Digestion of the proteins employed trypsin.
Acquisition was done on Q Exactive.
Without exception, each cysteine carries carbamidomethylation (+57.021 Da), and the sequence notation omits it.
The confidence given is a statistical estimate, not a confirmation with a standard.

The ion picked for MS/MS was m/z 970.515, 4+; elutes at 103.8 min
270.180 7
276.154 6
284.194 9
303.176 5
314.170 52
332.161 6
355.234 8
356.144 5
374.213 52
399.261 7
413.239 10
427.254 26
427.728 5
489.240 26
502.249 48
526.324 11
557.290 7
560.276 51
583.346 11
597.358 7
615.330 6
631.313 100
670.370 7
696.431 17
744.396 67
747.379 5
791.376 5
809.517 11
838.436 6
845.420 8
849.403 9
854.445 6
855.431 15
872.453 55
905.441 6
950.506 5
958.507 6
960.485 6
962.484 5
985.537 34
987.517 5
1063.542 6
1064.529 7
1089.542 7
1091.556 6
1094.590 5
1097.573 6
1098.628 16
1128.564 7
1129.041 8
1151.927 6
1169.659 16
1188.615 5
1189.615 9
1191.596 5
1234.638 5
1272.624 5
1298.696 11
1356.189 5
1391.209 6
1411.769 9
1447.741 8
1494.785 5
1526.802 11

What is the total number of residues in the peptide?
Its length is 37 residues.

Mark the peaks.
270.180  int(LVG)
284.194  int(GLL)
303.176  y2
314.170  b3
355.234  int(LLQ)
374.213  y3
399.261  a4
427.254  b4
427.728  y8-H2O(2+)
489.240  y4
526.324  b5
560.276  y5
583.346  b6
631.313  y6
696.431  b7
744.396  y7
809.517  b8
854.445  y8-H2O
855.431  y8-NH3
872.453  y8
985.537  y9
987.517  b20-NH3(2+)
1098.628  y10
1169.659  y11
1234.638  b24(2+)
1298.696  y12
1391.209  b27(2+)
1411.769  y13
1447.741  b28(2+)
1526.802  y14

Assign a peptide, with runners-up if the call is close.
ALELVGLLAGSSPKPADEIESM[Oxidation]KDLEALLQLAADAQR
How sure: 99%
Alternative assignments: none

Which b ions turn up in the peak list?
b3, b4, b5, b6, b7, b8, b24, b27 and b28.

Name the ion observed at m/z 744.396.
At m/z 744.396: y7, corresponding to the last 7 residues (LAADAQR), charge 1+.

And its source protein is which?
Uncharacterized protein (NITMOv2_4574, A0A0K2GK18), residues 62 to 98.